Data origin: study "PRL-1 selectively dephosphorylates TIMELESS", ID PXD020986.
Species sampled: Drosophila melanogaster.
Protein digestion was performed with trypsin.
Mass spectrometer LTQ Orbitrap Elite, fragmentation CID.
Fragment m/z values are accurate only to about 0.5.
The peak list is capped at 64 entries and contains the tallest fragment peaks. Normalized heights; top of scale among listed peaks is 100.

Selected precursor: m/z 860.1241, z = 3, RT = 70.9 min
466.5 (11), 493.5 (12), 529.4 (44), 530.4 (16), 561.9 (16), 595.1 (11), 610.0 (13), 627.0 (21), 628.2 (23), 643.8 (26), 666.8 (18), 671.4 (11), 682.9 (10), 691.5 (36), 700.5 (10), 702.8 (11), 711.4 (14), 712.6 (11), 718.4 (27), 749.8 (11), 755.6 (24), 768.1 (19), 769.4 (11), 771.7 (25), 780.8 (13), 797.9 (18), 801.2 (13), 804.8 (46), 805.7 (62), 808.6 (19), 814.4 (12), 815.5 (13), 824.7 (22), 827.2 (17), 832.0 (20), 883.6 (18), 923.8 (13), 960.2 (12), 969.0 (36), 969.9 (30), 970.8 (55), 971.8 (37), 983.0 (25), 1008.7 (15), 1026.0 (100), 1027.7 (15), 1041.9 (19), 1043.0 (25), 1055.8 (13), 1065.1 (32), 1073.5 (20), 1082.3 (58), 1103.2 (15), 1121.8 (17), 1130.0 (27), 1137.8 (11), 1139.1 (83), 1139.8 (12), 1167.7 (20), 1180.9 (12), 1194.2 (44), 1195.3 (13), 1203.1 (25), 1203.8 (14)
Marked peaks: 529.4 is y4, 530.4 is y4 13C, 627.0 is b12(2+), 691.5 is b13(2+), 755.6 is b14(2+), 771.7 is y6, 804.8 is b15(2+), 969.0 is b18(2+), 970.8 is y8, 971.8 is y8 13C, 1026.0 is b19(2+), 1082.3 is b20(2+), 1139.8 is b11
Proposed peptide: TGGQRPPTQSELEQVAQELLLQR
Probability: 99%
Molecular formula: C109H184N34O38; Order not shown by the fragments: T1-E11, A16-Q17, L21-R23